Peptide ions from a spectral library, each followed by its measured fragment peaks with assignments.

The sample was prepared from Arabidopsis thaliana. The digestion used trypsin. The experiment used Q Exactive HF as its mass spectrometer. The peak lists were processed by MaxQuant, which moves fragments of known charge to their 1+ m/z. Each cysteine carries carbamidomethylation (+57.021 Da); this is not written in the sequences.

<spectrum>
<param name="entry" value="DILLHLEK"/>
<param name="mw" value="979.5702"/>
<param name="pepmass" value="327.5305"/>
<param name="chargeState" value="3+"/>
<mz>69.0705 70.0657 72.0813 72.0854 83.6133 84.0812 85.0404 86.0968 88.0396 89.0601 98.9845 110.0715 115.0874 120.0807 124.1123 129.1022 130.0861 133.0607 133.0858 140.1434 141.1020 143.1183 147.1126 155.1177 156.1016 156.1395 157.1330 158.0919 166.0860 169.0970 171.1131 171.1483 174.9920 175.1187 177.1119 183.1128 184.0966 185.1645 195.1232 199.1803 201.1231 213.1591 223.1550 227.1747 229.1194 237.1225 243.1323 246.1557 251.0005 251.1499 257.1605 258.1452 268.1649 274.1866 276.1553 309.2530 336.1715 345.2231 362.1805 364.2335 380.1938 387.2172 387.2703 389.2378 418.1811 447.2148 456.2245 477.3202 486.3393 493.2795 503.7513 508.2835 526.2974 552.2678 557.3763 631.3727 639.3808 654.4266 752.4648 764.3715 819.3513 862.3975 875.5331 890.3890 933.4318 945.5408 1121.5231 1192.5616</mz>
<rel_int>10 620 193 12 13 126 10 936 86 186 228 88 11 101 53 105 81 14 205 35 408 12 121 13 116 11 39 17 31 305 12 11 187 183 52 62 29 44 11 278 999 28 61 66 45 66 11 231 34 227 40 30 42 48 32 60 32 72 34 110 45 13 184 105 46 29 13 14 482 12 14 11 632 10 579 14 433 397 361 54 65 209 81 53 147 114 79 173</rel_int>
<ann>"" "" "" "" "" "immonium K-17" "" "immonium L/I" "a1" "" "" "immonium H" "" "" "" "y1-18" "y1-17" "" "" "" "" "" "y1" "" "" "" "" "" "" "" "" "" "" "" "" "" "" "" "y3(2+)" "" "a2" "" "" "" "b2" "" "" "" "" "" "" "y2-18" "" "" "y2" "" "" "" "internal HLE-18" "internal LLH" "internal HLE" "" "" "y3" "" "" "" "internal ILLH" "" "internal LHLE" "" "y4-18" "y4" "" "" "" "y5" "" "y6" "" "" "" "" "" "" "" "" ""</ann>
</spectrum>
Posterior probability: 99%